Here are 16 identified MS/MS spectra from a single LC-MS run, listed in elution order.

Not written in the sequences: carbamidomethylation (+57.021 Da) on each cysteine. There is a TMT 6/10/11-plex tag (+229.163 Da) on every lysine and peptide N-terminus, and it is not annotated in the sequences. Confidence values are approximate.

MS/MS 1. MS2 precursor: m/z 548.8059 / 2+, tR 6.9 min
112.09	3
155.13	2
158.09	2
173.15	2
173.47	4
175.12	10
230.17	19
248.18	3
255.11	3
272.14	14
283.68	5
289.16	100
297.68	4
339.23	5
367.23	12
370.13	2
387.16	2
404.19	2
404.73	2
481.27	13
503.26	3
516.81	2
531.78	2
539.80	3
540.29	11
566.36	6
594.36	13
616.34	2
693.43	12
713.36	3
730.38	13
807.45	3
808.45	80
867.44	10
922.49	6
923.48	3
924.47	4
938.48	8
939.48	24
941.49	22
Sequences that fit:
* HNIVDNR (99%)
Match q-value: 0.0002
Source protein: Septin-like protein (CTHT_0032480, G0S572)
Organism: Chaetomium thermophilum
Peaks accounted for: 289.16 y2, 808.45 b5, 230.17 tag ion, 272.14 y2-17, 730.38 y6, 594.36 b3, 481.27 b2, 693.43 b4, 367.23 b1, 540.29 prec-17^2+, 175.12 y1, 922.49 b6, 566.36 a3, 339.23 a1, 112.09 R-17 immonium, 539.80 prec-18^2+, 713.36 y6-17, 503.26 y4, 616.34 y5, 404.73 b5^2+, 387.16 y3-17, 158.09 y1-17, 404.19 y3

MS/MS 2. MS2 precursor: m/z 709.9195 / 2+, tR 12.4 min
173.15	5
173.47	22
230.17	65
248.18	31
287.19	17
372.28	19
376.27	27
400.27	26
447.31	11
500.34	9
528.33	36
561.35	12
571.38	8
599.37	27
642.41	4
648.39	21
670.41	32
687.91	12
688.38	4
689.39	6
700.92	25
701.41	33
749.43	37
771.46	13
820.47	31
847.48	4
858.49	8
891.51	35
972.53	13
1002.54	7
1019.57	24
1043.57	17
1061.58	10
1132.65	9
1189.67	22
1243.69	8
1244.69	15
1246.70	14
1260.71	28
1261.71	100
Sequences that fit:
* GLQAATSNAK (99%)
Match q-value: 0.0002
Source protein: Glutamine-dependent NAD(+) synthetase (CTHT_0066730, G0SGL2)
Organism: Chaetomium thermophilum
Peaks accounted for: 230.17 tag ion, 749.43 y5, 528.33 b3, 891.51 y7, 701.41 prec-17^2+, 670.41 b5, 820.47 y6, 599.37 b4, 376.27 y1, 400.27 b2, 700.92 prec-18^2+, 1019.57 y8, 648.39 y4, 372.28 a2, 287.19 b1, 1043.57 b9, 972.53 b8, 771.46 b6, 561.35 y3, 447.31 y2, 1132.65 y9, 500.34 a3, 571.38 a4, 858.49 b7, 1002.54 y8-17, 642.41 a5

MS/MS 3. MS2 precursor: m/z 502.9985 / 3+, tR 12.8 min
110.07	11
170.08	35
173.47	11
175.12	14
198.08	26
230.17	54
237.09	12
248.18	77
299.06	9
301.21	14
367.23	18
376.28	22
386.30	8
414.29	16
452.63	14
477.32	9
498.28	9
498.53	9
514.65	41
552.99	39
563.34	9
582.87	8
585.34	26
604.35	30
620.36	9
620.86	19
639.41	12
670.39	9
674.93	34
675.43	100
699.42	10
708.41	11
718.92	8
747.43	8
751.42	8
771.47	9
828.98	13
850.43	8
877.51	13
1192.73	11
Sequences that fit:
* LKVGSTSK (90%)
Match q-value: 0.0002
Source protein: T-complex protein 1 subunit beta (CTHT_0000220, G0RXS5)
Organism: Chaetomium thermophilum
Peaks accounted for: 230.17 tag ion, 376.28 y1, 708.41 y5, 582.87 y7^2+

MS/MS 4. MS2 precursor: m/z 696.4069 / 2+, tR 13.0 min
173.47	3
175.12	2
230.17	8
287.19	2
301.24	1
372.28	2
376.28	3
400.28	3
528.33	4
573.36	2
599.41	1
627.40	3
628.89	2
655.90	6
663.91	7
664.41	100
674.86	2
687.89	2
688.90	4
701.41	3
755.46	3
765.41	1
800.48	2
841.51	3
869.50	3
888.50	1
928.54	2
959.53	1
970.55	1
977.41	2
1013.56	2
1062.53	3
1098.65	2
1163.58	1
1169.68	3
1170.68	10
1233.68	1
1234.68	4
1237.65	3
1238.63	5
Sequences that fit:
* GLQVQNM[Oxidation]K (90%)
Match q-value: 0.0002
Source protein: Fe2OG dioxygenase domain-containing protein (CTHT_0058300, G0SCS9)
Organism: Chaetomium thermophilum
Peaks accounted for: 664.41 prec-64^2+, 230.17 tag ion, 528.33 b3, 627.40 b4, 400.28 b2, 841.51 a6, 701.41 y4-64, 376.28 y1, 755.46 b5, 869.50 b6, 287.19 b1, 800.48 y5-64, 928.54 y6-64, 573.36 y3-64, 372.28 a2, 687.89 prec-17^2+, 765.41 y4, 599.41 a4

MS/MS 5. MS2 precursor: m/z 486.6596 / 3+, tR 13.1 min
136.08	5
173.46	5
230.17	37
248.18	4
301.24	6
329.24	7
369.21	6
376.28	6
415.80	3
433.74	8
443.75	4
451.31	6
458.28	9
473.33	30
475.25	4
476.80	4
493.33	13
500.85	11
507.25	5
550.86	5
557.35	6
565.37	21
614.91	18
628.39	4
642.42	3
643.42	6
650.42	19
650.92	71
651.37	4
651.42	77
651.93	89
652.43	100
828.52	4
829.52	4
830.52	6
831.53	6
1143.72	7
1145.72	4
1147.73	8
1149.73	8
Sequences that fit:
* VEVAKPK (99%)
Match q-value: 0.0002
Source protein: leucine--tRNA ligase (CTHT_0015400, G0S1Z5)
Organism: Chaetomium thermophilum
Peaks accounted for: 230.17 tag ion, 473.33 y2, 565.37 y6^2+, 493.33 b5^2+, 500.85 y5^2+, 458.28 b2, 329.24 b1, 376.28 y1, 451.31 y4^2+, 557.35 b3, 301.24 a1, 628.39 b4, 415.80 y3^2+

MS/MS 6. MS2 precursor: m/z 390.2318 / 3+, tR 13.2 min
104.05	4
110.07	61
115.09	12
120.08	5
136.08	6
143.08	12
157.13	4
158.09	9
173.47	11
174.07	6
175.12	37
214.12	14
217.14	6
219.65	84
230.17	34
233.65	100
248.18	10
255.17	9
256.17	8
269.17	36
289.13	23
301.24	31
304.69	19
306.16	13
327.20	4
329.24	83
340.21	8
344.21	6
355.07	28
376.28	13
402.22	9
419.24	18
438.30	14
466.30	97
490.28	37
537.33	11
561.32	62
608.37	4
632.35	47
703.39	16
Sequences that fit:
* VHAAAALMR (99%)
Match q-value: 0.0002
Source protein: Enzyme regulator-like protein (CTHT_0010000, G0S0H1)
Organism: Chaetomium thermophilum
Peaks accounted for: 233.65 b2^2+, 466.30 b2, 329.24 b1, 561.32 y5, 110.07 H immonium, 632.35 y6, 175.12 y1, 490.28 y4, 269.17 b3^2+, 230.17 tag ion, 301.24 a1, 289.13 y2-17, 304.69 b4^2+, 419.24 y3, 703.39 y7, 438.30 a2, 214.12 internal AAA, 306.16 y2, 143.08 internal AA, 115.09 internal AA-28, 537.33 b3, 402.22 y3-17, 158.09 y1-17, 256.17 internal AAL, 340.21 b5^2+, 608.37 b4, 327.20 internal AAAL, 104.05 M immonium

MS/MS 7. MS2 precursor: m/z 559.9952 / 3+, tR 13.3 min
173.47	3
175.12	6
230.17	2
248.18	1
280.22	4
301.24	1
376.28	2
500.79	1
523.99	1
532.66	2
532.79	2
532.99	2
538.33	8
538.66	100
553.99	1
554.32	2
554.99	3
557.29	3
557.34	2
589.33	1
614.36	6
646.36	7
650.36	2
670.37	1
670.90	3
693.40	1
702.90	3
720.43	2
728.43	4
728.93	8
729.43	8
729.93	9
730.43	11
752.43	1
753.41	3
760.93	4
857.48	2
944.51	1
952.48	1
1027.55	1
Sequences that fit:
* KM[Oxidation]SENLNIVR (90%)
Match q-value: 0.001
Source protein: Aconitate hydratase, mitochondrial (CTHT_0048840, G0SB45)
Organism: Chaetomium thermophilum
Peaks accounted for: 538.66 prec-64^3+, 646.36 b7^2+, 175.12 y1, 728.43 y6, 702.90 b8^2+, 230.17 tag ion, 554.32 prec-17^3+, 857.48 y7, 532.79 b5^2+, 944.51 y8, 1027.55 y9-64, 553.99 prec-18^3+, 589.33 b6^2+, 752.43 b9^2+

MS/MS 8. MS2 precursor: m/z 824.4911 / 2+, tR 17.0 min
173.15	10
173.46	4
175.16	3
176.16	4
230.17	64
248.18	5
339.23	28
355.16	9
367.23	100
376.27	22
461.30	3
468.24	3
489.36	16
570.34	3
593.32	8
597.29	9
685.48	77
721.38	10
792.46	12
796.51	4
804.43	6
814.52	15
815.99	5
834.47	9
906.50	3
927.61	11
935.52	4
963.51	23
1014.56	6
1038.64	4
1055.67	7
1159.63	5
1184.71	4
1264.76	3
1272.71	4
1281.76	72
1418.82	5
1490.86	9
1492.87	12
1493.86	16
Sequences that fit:
* HPEQLEPVLK (99%)
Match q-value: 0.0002
Source protein: 5-methyltetrahydropteroyltriglutamate--homocysteine S-methyltransferase (CTHT_0023250, G0S4R4)
Organism: Chaetomium thermophilum
Peaks accounted for: 367.23 b1, 685.48 y4, 1281.76 y9, 230.17 tag ion, 339.23 a1, 963.51 b6, 376.27 y1, 489.36 y2, 814.52 y5, 927.61 y6, 721.38 b4, 597.29 internal PEQLE, 834.47 b5, 355.16 internal PEQ, 593.32 b3, 1055.67 y7, 1159.63 b8, 1272.71 b9, 1038.64 y7-17, 796.51 y5-18, 1184.71 y8, 935.52 a6, 468.24 internal PEQL

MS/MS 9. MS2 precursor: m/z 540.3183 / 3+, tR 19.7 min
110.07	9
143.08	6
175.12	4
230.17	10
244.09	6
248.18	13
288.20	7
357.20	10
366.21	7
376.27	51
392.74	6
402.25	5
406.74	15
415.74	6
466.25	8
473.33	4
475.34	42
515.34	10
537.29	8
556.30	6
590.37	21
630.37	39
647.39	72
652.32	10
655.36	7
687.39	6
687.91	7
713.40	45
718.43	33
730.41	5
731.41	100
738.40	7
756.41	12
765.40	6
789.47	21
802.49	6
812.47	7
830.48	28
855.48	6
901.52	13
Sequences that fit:
* ATLDTVAAGDVK (99%)
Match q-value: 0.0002
Source protein: MIF4G domain-containing protein (CTHT_0071550, G0SFP0)
Organism: Chaetomium thermophilum
Peaks accounted for: 731.41 b5, 647.39 y4, 376.27 y1, 713.40 b5-18, 475.34 y2, 630.37 b4, 718.43 y5, 830.48 b6, 590.37 y3, 789.47 y6, 901.52 b7, 230.17 tag ion, 515.34 b3, 812.47 b6-18, 244.09 internal AGD, 143.08 internal AA, 802.49 a6, 402.25 b2

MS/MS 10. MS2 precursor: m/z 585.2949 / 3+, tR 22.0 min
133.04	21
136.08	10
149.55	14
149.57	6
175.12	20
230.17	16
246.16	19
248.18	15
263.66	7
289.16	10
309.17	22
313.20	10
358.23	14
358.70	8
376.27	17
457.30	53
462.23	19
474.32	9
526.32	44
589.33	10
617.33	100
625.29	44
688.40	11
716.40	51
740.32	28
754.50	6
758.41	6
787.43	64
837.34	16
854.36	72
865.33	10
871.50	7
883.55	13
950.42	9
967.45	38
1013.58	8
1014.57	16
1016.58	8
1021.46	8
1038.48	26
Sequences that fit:
* GAVCVALNDYSEAR (99%)
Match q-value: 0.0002
Source protein: Target of rapamycin complex subunit LST8 (CTHT_0062750, G0SE76)
Organism: Chaetomium thermophilum
Peaks accounted for: 617.33 b4, 854.36 y7, 787.43 b6, 457.30 b3, 716.40 b5, 625.29 y5, 967.45 y8, 740.32 y6, 1038.48 y9, 133.04 C(cam) immonium, 175.12 y1, 246.16 y2, 462.23 y4, 837.34 y7-17, 230.17 tag ion, 358.23 b2, 688.40 a5, 589.33 a4, 136.08 Y immonium, 950.42 y8-17, 1021.46 y9-17

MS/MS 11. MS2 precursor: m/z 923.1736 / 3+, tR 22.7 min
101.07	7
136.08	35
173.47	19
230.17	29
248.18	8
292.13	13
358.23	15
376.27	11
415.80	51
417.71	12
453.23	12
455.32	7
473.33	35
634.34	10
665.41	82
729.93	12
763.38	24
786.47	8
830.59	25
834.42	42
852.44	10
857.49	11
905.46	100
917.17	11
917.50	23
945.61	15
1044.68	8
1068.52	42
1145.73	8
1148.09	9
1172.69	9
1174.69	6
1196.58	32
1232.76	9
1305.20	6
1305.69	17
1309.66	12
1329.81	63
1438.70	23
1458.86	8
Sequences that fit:
* QFEEAAYQLEPSTVDKPK (99%)
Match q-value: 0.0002
Source protein: Peptidyl-prolyl cis-trans isomerase (CTHT_0070070, G0SHH8)
Organism: Chaetomium thermophilum
Peaks accounted for: 905.46 b6, 665.41 y8^2+, 1329.81 y8, 415.80 y3^2+, 834.42 b5, 1068.52 b7, 136.08 Y immonium, 473.33 y2, 1196.58 b8, 230.17 tag ion, 830.59 y3, 763.38 b4, 1438.70 b10, 917.50 prec-17^3+, 945.61 y4, 358.23 b1, 292.13 internal YQ, 1309.66 b9, 729.93 y9^2+, 376.27 y1, 857.49 internal PSTVDK, 917.17 prec-18^3+, 634.34 b3, 1232.76 y7, 1148.09 b16^2+, 1458.86 y9, 1044.68 y5, 1145.73 y6, 786.47 y10^2+, 455.32 y2-18, 101.07 Q immonium

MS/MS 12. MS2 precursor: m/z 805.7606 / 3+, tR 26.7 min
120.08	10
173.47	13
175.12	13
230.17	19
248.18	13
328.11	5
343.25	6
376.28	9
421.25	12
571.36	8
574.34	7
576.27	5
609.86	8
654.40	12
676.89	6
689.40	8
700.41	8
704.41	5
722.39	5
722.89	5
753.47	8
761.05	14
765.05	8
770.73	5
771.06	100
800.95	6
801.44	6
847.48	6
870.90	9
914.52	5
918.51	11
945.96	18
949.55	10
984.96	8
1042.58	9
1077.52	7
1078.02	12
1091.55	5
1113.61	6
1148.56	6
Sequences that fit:
* DLPVVNASIEGPNGGDTIVYR (90%)
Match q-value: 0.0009
Source protein: dihydrolipoyllysine-residue succinyltransferase (CTHT_0048180, G0SAX9)
Organism: Chaetomium thermophilum
Peaks accounted for: 230.17 tag ion, 175.12 y1, 654.40 b4, 753.47 b5, 1148.56 y11, 1091.55 y10

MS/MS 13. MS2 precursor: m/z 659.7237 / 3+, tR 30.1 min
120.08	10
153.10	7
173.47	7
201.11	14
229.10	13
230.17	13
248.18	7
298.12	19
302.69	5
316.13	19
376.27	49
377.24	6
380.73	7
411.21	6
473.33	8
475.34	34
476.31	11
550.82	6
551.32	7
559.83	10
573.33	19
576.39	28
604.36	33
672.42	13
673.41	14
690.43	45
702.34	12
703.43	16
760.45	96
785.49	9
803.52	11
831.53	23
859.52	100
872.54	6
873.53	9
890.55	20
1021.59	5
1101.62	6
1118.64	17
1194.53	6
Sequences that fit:
* FVQVGVPMSLNTVK (99%)
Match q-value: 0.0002
Source protein: Enoyl reductase (ER) domain-containing protein (CTHT_0031730, G0S4U7)
Organism: Chaetomium thermophilum
Peaks accounted for: 859.52 b6, 760.45 b5, 376.27 y1, 690.43 y4, 475.34 y2, 604.36 b3, 576.39 y3, 831.53 a6, 890.55 y6, 316.13 internal PMS, 298.12 internal PMS-18, 1118.64 y8, 703.43 b4, 673.41 y4-17, 201.11 internal PM-28, 229.10 internal PM, 230.17 tag ion, 476.31 b2, 803.52 y5, 120.08 F immonium, 559.83 y8^2+, 873.53 y6-17, 551.32 y8-17^2+, 1101.62 y8-17, 872.54 y6-18, 377.24 b1, 550.82 y8-18^2+, 1021.59 y7

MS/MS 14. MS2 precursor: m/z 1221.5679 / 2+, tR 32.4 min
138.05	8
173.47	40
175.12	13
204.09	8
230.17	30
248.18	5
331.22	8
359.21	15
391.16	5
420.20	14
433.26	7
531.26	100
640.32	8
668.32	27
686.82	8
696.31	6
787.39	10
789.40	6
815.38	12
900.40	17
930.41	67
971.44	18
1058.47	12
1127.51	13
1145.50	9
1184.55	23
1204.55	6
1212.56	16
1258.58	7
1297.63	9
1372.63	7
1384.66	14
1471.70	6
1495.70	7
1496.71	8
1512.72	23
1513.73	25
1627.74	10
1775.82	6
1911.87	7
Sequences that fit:
* EGDHFDQSLGGVAGFFENMR (99%)
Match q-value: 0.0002
Source protein: PH domain-containing protein (CTHT_0043960, G0S8Z2)
Organism: Chaetomium thermophilum
Peaks accounted for: 531.26 b3, 930.41 b6, 230.17 tag ion, 668.32 b4, 1513.73 y14 isotope, 1512.72 y14, 1184.55 y11, 971.44 y8, 900.40 y7, 1212.56 prec-18^2+, 359.21 b1, 420.20 y3, 1384.66 y13, 175.12 y1, 1127.51 y10, 815.38 b5, 1058.47 b7, 787.39 a5, 1627.74 y15, 1297.63 y12, 1145.50 b8, 686.82 b11^2+, 331.22 a1, 640.32 a4, 1496.71 y14-17 isotope, 1372.63 b11, 1258.58 b9, 1495.70 y14-17, 1911.87 y17, 1471.70 b12, 696.31 y5, 391.16 internal FDQ

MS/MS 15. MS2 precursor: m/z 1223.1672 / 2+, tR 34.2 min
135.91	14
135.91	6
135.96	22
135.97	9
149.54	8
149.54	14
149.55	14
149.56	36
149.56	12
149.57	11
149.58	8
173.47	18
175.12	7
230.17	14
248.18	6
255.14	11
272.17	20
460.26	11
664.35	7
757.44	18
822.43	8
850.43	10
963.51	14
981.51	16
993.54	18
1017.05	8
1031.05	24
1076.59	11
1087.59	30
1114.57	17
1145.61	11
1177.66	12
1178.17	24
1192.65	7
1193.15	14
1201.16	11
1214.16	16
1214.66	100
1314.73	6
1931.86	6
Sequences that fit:
* TEFGWLLVRPMEICVIPR (99%)
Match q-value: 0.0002
Source protein: homogentisate 1,2-dioxygenase (CTHT_0044520, G0S946)
Organism: Chaetomium thermophilum
Peaks accounted for: 1214.66 prec-17^2+, 1087.59 b16^2+, 1031.05 b15^2+, 272.17 y2, 757.44 y6, 993.54 y16^2+, 1114.57 y9, 1214.16 prec-18^2+, 981.51 b14^2+, 963.51 b6, 230.17 tag ion, 1076.59 b7, 460.26 b2, 255.14 y2-17, 850.43 b5, 822.43 a5, 664.35 b4, 175.12 y1, 1314.73 b9-17

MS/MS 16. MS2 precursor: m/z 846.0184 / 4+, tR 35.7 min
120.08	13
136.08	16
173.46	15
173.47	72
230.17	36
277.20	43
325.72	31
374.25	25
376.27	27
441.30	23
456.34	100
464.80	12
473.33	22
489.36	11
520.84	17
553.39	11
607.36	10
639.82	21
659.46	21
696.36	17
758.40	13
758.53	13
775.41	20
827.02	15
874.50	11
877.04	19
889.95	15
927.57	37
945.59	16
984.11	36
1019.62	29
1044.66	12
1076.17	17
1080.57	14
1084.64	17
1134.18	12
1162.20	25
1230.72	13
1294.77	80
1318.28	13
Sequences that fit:
* IIPPPPTIGDLALTTKPLPLAEALTTIR (90%)
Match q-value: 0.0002
Source protein: Uncharacterized protein (CTHT_0048520, G0SB13)
Organism: Chaetomium thermophilum
Peaks accounted for: 456.34 b2, 1294.77 y12, 927.57 y15^2+, 984.11 y16^2+, 230.17 tag ion, 1019.62 y17^2+, 1162.20 y20^2+, 877.04 y14^2+, 1084.64 y10, 1076.17 y18^2+, 945.59 b7, 1230.72 b10, 874.50 y8, 553.39 b3

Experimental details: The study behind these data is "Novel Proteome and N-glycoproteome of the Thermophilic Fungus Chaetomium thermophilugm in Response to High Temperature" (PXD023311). Origin (species): Thermochaetoides thermophila. Recorded for this sample: strain: CGMCC 3.17990; material: mycelium; medium: CCM medium; time: 3 days growth; temperature: 30, 50 and 55 °C mixed in one TMT set; fraction: 15. Digestion enzyme: trypsin. Fragment spectra were generated by HCD and measured on Q Exactive Plus.